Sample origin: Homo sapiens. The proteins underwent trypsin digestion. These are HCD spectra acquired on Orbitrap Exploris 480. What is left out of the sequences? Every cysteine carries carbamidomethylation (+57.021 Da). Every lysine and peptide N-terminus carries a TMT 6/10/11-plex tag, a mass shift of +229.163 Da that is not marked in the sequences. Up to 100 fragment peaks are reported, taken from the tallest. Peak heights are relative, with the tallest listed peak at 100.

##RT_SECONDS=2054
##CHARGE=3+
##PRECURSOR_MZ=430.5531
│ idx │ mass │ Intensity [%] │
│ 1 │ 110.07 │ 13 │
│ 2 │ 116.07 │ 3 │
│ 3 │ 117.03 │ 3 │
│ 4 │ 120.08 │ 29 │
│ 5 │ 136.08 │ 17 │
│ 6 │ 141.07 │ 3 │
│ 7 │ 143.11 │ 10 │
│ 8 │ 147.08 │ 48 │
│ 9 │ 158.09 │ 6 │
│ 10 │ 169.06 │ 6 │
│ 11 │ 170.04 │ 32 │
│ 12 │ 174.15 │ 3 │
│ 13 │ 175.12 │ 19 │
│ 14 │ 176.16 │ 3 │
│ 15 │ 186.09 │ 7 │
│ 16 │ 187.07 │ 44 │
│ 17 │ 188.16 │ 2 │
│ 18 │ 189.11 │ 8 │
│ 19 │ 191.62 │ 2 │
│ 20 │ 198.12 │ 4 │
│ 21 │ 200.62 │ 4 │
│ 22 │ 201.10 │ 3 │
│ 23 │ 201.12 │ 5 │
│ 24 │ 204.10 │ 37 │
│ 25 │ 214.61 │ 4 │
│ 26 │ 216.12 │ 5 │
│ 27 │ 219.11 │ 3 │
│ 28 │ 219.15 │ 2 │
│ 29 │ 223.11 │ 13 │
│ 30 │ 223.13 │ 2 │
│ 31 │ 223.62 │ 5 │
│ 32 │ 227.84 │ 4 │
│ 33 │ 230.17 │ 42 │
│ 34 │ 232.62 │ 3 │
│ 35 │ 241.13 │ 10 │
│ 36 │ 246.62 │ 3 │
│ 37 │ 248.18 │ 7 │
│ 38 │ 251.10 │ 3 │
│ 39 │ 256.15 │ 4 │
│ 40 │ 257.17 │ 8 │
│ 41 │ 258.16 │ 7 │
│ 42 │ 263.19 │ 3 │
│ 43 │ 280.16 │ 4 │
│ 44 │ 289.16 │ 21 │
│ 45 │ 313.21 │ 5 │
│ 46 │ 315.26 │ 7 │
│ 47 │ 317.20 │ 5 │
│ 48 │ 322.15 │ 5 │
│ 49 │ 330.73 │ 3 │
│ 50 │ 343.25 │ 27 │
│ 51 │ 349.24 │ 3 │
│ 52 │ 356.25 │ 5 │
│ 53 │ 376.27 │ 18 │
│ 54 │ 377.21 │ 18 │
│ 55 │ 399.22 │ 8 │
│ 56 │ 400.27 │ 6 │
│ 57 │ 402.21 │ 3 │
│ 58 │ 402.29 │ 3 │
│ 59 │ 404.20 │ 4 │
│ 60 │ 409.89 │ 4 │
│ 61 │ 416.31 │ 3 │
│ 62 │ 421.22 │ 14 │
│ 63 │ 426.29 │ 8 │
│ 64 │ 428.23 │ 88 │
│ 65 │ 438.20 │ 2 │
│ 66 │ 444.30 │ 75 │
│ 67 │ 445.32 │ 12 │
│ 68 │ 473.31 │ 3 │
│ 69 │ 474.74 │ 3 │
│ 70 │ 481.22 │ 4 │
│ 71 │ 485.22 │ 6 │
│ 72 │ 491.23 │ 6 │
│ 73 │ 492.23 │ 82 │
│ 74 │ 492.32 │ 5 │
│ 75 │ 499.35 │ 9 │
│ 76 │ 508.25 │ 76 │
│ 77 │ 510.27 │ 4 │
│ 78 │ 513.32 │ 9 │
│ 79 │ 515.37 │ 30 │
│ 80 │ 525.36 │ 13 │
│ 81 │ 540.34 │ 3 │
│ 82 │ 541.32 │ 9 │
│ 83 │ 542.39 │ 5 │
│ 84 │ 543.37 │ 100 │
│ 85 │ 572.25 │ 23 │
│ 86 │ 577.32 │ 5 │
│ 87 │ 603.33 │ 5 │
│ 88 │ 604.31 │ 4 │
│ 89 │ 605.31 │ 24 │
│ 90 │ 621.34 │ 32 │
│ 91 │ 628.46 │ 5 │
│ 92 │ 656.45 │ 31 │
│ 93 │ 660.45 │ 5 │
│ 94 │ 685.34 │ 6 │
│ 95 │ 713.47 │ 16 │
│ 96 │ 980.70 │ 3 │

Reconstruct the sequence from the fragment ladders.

Neutral precursor mass: 1288.637 Da, from m/z 430.5531 at charge 3+.

The y ladder begins at 19.018 (water plus a proton) and is read from the C-terminus:
y1 175.12: +156.10 = R
y2 322.15: +147.03 = M(+15.99)
y3 485.22: +163.07 = Y
y4 572.25: +87.03 = S
y5 685.34: +113.09 = L/I
How far from the last y ion to MH+? 604.30 = an open gap

b ions read from the N-terminal end; the starting point is a proton (1.007):
b1 377.21: +376.20 = M(+15.99) with the terminal +229.16
b2 492.23: +115.02 = D
b3 605.31: +113.08 = L/I

The spectrum matches M[+15.9949]DILSYM[+15.9949]R, whose calculated mass is 1288.636 Da. The mass differences alone cannot distinguish L from I.

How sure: 99%
Annotated peaks: 175.12 (y1), 322.15 (y2), 485.22 (y3), 572.25 (y4), 685.34 (y5), 377.21 (b1), 492.23 (b2), 605.31 (b3), 158.09 (y1-NH3), 258.16 (y2-CH4SO), 421.22 (y3-CH4SO), 508.25 (y4-CH4SO), 621.34 (y5-CH4SO), 428.23 (b2-CH4SO), 541.32 (b3-CH4SO), 577.32 (a3), 136.08 (Y immonium), 230.17 (whole tag)